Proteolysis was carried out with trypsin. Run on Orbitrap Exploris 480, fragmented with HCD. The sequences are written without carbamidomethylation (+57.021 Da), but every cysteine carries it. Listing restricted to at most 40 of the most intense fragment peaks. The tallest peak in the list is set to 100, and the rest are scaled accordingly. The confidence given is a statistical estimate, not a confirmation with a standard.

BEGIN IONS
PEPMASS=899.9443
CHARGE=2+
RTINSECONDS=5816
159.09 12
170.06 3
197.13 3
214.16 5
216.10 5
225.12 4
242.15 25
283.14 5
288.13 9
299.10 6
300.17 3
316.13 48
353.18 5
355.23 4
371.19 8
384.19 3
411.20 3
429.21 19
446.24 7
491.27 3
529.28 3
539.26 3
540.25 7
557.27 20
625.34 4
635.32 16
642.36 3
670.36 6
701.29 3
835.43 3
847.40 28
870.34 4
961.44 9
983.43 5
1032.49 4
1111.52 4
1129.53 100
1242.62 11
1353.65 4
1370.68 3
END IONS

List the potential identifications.
WEIQIPANPDGSCALK - 99%

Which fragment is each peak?
159.09: W immonium, 214.16: IQ-CO internal, 242.15: IQ internal, 283.14: PAN internal, 288.13: a2, 316.13: b2, 353.18: EIQ-H2O internal, 355.23: IQI internal, 371.19: EIQ internal, 411.20: b3-H2O, 429.21: b3, 491.27: y4, 529.28: a4, 539.26: b4-H2O, 540.25: b4-NH3, 557.27: b4, 635.32: y6, 642.36: a5, 670.36: b5, 847.40: y8, 961.44: y9, 1032.49: y10, 1111.52: y11-H2O, 1129.53: y11, 1242.62: y12, 1353.65: y13-NH3, 1370.68: y13